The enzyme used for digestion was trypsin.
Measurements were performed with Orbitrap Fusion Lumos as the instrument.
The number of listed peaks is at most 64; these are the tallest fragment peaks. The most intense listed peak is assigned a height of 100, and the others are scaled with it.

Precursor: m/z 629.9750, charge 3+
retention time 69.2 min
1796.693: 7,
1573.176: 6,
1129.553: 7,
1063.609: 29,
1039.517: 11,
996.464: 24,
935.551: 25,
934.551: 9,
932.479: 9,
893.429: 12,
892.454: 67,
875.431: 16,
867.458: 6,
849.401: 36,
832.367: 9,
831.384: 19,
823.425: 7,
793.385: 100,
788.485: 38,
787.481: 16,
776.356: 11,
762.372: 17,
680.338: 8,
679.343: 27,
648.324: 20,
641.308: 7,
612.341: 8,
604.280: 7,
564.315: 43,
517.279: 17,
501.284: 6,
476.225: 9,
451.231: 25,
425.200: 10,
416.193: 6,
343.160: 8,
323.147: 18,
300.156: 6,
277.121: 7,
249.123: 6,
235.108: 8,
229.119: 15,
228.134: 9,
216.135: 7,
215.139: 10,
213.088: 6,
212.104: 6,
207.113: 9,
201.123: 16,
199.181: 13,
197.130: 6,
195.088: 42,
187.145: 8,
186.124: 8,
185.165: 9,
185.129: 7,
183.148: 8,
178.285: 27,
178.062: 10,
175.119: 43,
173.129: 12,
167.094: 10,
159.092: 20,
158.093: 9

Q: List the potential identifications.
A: KGMSIMNSFVNDLFER
Conf.: very high, 99%

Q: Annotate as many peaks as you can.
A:
mz,ion
175.119,y1+
451.231,y3+
564.315,y4+
679.343,y5+
793.385,y6+
892.454,y7+
1039.517,y8+
186.124,b2+
517.279,b5+
648.324,b6+
762.372,b7+
849.401,b8+
425.200,b8++
996.464,b9+
158.093,y1-NH3+
776.356,y6-NH3+
875.431,y7-NH3+
831.384,b8-H2O+
832.367,b8-NH3+
416.193,b8-H2O++
173.129,int SI-CO
201.123,int SI
207.113,int SF-CO
229.119,int DL
235.108,int SF
249.123,int FE-CO
277.121,int FE
343.160,int NDL

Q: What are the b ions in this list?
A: b2, b5, b6, b7, b8 and b9.